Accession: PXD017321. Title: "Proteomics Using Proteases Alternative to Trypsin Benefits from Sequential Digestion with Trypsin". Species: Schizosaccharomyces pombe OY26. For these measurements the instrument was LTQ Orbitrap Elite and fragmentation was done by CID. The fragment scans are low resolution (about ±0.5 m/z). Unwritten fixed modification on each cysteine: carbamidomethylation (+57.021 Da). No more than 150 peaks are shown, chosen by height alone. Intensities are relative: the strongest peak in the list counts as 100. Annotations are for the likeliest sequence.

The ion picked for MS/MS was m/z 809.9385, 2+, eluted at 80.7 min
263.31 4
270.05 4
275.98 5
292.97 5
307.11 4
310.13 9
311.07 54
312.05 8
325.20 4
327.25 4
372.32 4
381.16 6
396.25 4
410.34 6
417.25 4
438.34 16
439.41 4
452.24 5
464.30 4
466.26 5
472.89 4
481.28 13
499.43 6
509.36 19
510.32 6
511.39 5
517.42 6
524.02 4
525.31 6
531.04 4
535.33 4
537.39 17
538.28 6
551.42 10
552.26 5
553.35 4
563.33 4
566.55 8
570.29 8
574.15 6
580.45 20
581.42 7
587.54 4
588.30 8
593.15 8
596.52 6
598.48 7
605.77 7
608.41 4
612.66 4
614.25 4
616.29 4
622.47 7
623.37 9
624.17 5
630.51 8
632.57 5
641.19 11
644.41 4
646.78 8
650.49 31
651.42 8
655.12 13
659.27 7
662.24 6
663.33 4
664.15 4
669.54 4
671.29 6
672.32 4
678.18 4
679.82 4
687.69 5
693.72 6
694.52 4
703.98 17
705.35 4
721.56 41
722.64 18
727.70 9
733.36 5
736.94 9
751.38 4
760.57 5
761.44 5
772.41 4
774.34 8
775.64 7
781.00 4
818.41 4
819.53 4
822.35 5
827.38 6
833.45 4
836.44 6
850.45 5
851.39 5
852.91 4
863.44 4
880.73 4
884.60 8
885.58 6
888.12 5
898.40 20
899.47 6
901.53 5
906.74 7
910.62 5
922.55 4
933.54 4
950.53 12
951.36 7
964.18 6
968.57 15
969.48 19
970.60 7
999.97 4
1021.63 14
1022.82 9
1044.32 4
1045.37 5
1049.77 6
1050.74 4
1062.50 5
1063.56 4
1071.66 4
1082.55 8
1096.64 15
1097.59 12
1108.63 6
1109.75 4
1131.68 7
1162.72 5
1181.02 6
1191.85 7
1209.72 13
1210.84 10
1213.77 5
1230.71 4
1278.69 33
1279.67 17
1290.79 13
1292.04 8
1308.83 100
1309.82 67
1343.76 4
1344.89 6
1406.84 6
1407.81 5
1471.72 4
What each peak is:
311.07  y2
827.38  y8
898.40  y9
969.48  y10
1082.55  y11
1278.69  y13
1406.84  y14
703.98  y14++
438.34  b4
537.39  b5
650.49  b6
721.56  b7
1021.63  b11
1108.63  b12
1209.72  b13
1308.83  b14
655.12  b14++
632.57  b6-H2O
1290.79  b14-H2O
509.36  a5
622.47  a6
439.41  b4 M+1
538.28  b5 M+1
651.42  b6 M+1
722.64  b7 M+1
899.47  y9 M+1
970.60  y10 M+1
1022.82  b11 M+1
1109.75  b12 M+1
1210.84  b13 M+1
1279.67  y13 M+1
1309.82  b14 M+1
1407.81  y14 M+1
Leading candidate: VLKPVLAAGGDSTVYE
Match confidence: secure
Competing matches: none
Modifications: none
Monoisotopic mass: 1617.8614 Da
Mass error: +0.7 ppm
Matched intensity: 47%
Backbone bonds with an ion: 11 of 15
Precursor neutral mass: 1617.862 Da
Order not fixed by the main ion series: V1-L2, G9-D11, Y15-E16